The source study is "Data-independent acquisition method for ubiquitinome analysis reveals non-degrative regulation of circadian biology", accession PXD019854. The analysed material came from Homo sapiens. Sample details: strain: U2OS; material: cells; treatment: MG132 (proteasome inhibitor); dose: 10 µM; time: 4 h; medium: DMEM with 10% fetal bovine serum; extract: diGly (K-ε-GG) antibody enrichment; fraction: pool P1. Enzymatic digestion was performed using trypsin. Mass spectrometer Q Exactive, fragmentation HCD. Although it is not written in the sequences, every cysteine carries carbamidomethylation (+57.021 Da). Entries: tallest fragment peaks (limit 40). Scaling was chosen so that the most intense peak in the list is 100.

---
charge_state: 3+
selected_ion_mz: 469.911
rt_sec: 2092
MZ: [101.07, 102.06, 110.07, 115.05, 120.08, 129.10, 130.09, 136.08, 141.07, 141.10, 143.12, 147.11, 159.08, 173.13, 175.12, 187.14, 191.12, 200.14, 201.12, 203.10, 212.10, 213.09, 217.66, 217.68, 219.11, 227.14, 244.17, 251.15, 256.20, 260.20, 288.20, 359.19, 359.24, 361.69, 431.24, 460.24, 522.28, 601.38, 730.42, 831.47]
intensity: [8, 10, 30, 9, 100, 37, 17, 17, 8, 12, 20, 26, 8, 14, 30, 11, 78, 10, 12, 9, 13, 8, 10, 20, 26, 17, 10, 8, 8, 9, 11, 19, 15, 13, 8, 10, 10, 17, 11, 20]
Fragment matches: 175.12 -> y1; 288.20 -> y2; 359.24 -> y3; 601.38 -> y4; 730.42 -> y5; 831.47 -> y6; 219.11 -> b2; 522.28 -> y8-H2O(2+); 191.12 -> a2; 141.07 -> internal GT-H2O; 159.08 -> internal GT; 102.06 -> imm E; 120.08 -> imm F
Best candidate: AFAGTETEK(+114.04)ALR
Reliability: 99%
Also possible: none in contention
Elemental formula: C60H98N18O21; Cleavages seen: 7 of 11; Precursor neutral mass: 1406.711 Da; Residues whose order the peaks leave open: A1-F2, A3-E6